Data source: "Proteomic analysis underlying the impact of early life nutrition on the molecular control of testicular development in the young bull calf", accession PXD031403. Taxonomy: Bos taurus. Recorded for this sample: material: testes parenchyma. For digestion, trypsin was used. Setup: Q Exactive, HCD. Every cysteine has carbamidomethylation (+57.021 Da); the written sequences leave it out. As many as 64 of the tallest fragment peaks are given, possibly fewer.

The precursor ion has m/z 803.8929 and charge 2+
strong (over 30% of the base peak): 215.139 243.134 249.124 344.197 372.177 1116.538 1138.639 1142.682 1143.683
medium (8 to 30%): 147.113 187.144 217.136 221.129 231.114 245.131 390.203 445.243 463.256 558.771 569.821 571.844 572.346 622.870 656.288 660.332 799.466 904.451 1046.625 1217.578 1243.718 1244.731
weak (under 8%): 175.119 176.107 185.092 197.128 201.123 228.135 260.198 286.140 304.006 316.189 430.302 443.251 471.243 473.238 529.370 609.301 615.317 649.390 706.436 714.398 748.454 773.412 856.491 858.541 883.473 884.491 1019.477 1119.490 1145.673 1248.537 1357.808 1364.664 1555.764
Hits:
* ELFTPDMIEDIQR | 0.99
Modifications: none
Molecular formula: C70H111N17O24S
Error: +0.2 ppm
Explained intensity: 25%
Cleavages seen: 8 of 12
Protein match: Caspase-9 (CASP9, E1BNU2)
Measured neutral mass: 1605.771 Da
Residues the ladder does not order: E1-L2, E9-Q12
Peak annotations:
175.119 → y1 +R
660.332 → y5
773.412 → y6 +I
904.451 → y7 +M
1019.477 → y8 +D
1116.538 → y9 +P
558.771 → y9^2
1217.578 → y10 +T
609.301 → y10^2
1364.664 → y11 +F
243.134 → b2 +EL
390.203 → b3 +F
473.238 → b4-H2O
215.139 → a2
471.243 → internal-IEDI
Another precursor seems to contribute: FTITPSTTQVVGILK/2 at m/z 802.97, with y1 147.113, b2 249.124, y2 260.198, y4 430.302, b4 463.256, y5 529.370, y11 1142.682